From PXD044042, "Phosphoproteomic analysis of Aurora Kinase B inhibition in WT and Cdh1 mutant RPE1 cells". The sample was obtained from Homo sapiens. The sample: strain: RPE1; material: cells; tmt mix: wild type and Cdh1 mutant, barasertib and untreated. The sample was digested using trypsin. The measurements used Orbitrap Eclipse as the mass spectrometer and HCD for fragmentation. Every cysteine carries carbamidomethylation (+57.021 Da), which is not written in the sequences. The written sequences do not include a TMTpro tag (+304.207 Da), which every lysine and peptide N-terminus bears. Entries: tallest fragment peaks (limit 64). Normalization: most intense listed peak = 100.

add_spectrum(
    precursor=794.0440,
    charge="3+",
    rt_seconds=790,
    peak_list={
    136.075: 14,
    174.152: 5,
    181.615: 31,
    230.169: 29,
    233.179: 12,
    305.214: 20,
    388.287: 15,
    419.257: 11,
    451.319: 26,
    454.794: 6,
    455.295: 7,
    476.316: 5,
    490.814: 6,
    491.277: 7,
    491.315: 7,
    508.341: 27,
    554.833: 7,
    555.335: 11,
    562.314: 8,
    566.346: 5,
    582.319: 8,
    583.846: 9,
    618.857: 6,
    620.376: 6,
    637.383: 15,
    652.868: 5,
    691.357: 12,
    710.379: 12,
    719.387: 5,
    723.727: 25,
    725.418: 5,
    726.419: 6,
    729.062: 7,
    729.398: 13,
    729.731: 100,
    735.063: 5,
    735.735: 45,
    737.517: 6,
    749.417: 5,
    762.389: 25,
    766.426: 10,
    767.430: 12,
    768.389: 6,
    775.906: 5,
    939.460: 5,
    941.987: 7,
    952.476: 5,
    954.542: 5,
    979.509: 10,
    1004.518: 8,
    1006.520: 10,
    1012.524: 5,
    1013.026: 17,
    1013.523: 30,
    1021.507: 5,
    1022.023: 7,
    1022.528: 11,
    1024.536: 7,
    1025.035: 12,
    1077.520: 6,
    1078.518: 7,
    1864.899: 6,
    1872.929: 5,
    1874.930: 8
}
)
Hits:
- KGNAEGS[Phospho]S[Phospho]DEEGK - high, 90%
Molecular formula: C74[13C]21H159N19[15N]6O40P2
Calculated mass: 2379.1178 Da
Bond coverage: 7 of 12
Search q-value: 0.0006
Source protein: Hepatoma-derived growth factor (HDGF, P51858)
Protein positions: 126-138
Residues the ladder does not order: G2-N3, A4-E5, G6-D9
Fragment assignments: {"y2": 508.34, "y1": 451.32, "tag ion": 305.21, "y3": 637.38, "y4": 766.43, "y2-NH3": 491.32, "b5²⁺": 554.83, "b3²⁺ isotope": 455.30, "b1": 737.52, "b3²⁺": 454.79}